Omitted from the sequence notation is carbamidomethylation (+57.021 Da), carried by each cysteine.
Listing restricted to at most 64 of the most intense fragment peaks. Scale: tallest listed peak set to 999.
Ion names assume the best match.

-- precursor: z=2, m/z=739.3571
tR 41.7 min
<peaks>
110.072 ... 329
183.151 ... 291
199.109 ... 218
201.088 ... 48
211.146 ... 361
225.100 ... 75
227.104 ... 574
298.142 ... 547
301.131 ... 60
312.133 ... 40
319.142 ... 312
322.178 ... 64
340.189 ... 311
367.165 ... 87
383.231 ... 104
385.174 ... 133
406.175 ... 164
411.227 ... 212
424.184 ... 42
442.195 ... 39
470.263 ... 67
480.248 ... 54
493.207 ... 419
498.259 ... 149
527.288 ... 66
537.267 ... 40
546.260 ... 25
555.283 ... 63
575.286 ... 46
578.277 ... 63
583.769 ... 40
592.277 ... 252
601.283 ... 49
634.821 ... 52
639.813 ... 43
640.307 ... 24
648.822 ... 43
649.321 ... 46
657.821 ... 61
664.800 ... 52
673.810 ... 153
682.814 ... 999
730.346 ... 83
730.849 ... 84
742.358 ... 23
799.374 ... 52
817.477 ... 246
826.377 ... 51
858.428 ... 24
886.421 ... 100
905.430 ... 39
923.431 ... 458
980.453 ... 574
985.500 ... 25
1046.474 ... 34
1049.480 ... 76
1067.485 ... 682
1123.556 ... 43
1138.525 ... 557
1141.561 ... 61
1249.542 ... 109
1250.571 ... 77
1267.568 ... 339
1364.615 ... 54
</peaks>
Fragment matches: 110.07 -> imm. H, 183.15 -> a2, 199.11 -> internal PE-28, 201.09 -> internal EA, 211.15 -> b2, 225.10 -> internal SH, 227.10 -> internal PE, 298.14 -> internal PEA, 301.13 -> y2-18, 312.13 -> internal SSH, 319.14 -> y2, 322.18 -> b3-18, 340.19 -> b3, 383.23 -> a4, 385.17 -> internal PEAS, 406.18 -> y3, 411.23 -> b4, 442.20 -> internal PEASG, 470.26 -> a5, 480.25 -> b5-18, 493.21 -> y4, 498.26 -> b5, 527.29 -> a6, 537.27 -> b6-18, 555.28 -> b6, 592.28 -> y5, 639.81 -> b13-18^2, 648.82 -> b13^2, 649.32 -> b13^2 iso1, 673.81 -> y13-18^2, 682.81 -> y13^2, 730.35 -> parent-18^2, 730.85 -> parent-17^2, 826.38 -> y7, 923.43 -> y8, 980.45 -> y9, 985.50 -> b10, 1049.48 -> y10-18, 1067.49 -> y10, 1138.53 -> y11, 1141.56 -> b12-18, 1267.57 -> y12, 1364.62 -> y13
Interpretation: LPEASGPSFVSSHY
Match confidence: 99%
Also possible: none
Molecular formula: C67H96N16O22; Mass error: +7.5 ppm; Explained intensity: 88%; Backbone bonds with an ion: 12 of 13; Protein's organism: Homo sapiens; Observed mass: 1476.700 Da; Order not fixed by the main ion series: S8-F9

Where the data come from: organism=Homo sapiens. MS2 fragmentation method: HCD.